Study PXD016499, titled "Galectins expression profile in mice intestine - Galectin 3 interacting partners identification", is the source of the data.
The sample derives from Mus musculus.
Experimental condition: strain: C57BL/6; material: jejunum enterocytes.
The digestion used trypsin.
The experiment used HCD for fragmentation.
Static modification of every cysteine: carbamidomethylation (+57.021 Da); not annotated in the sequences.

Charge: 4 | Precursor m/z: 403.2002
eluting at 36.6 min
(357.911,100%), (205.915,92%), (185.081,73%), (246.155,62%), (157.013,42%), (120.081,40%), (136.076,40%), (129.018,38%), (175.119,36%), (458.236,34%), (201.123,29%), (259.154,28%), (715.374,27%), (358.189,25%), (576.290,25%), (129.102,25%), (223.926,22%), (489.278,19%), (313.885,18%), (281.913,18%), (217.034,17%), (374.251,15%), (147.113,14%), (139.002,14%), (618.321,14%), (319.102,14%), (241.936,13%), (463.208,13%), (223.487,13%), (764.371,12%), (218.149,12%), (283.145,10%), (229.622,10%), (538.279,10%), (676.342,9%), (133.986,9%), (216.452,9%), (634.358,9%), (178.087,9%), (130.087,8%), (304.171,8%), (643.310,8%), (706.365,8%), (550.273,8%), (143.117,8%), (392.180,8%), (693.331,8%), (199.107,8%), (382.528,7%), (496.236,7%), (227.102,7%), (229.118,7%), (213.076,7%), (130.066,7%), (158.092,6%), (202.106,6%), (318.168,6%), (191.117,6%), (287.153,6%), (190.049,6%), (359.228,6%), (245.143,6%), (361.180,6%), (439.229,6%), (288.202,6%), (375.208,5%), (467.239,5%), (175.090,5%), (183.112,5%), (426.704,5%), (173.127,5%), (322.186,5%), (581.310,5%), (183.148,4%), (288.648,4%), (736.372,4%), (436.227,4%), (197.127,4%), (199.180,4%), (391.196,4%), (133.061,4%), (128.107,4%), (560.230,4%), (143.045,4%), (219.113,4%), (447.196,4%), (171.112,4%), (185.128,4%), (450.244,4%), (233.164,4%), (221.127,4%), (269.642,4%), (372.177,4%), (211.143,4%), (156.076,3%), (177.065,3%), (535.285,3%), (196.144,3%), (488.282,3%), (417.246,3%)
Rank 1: MAFRYPEPEDKAR
How sure: confident, 99%
Modified residues: none
Elemental formula: C71H108N20O21S
Monoisotopic mass: 1608.7719 Da
Explained intensity: 23%
Bond coverage: 6 of 12
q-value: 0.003
Species: Mus musculus
Precursor neutral mass: 1608.772 Da
Annotated peaks: {"246.16": "y2", "120.08": "F immonium", "136.08": "Y immonium", "175.12": "y1", "715.37": "y6", "358.19": "y6²⁺", "489.28": "y4", "374.25": "y3", "618.32": "y5", "538.28": "internal AFRY", "158.09": "y1-NH3", "245.14": "y4²⁺", "467.24": "internal FRY", "175.09": "a2"}